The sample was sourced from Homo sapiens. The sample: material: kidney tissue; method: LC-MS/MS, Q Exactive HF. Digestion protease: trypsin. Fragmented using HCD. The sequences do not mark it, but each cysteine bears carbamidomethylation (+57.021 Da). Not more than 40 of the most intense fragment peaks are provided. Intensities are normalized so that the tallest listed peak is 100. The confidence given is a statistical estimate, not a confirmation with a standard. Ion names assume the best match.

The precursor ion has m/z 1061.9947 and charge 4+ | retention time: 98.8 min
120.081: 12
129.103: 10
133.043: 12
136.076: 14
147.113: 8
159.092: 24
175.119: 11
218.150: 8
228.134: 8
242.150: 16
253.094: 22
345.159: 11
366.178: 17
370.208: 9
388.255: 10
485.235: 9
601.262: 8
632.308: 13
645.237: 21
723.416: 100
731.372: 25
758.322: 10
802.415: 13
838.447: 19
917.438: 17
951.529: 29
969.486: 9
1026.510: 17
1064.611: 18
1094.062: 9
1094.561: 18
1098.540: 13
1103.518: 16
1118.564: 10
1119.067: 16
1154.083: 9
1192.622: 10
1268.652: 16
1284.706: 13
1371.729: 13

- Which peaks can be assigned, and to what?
  120.081 (F immonium), 129.103 (y1-18), 133.043 (C(cam) immonium), 136.076 (Y immonium), 147.113 (y1), 159.092 (W immonium), 218.150 (y2), 228.134 (internal-IN), 242.150 (b2), 345.159 (internal-CLA), 370.208 (b3), 388.255 (y4), 485.235 (b4), 632.308 (b5), 723.416 (y7), 731.372 (b6), 802.415 (b7), 838.447 (y8), 917.438 (b8), 951.529 (y9), 969.486 (y18^2+), 1026.510 (y19^2+), 1064.611 (y10), 1103.518 (b9), 1118.564 (y21^2+), 1119.067 (y21^2+ isotope), 1154.083 (y22^2+), 1284.706 (y12), 1371.729 (y13)

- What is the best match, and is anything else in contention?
  LQQDFVADWCSEGECLAAINSTYNTSGYILDPHTAVAK (prob. 99%)

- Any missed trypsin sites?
  None present.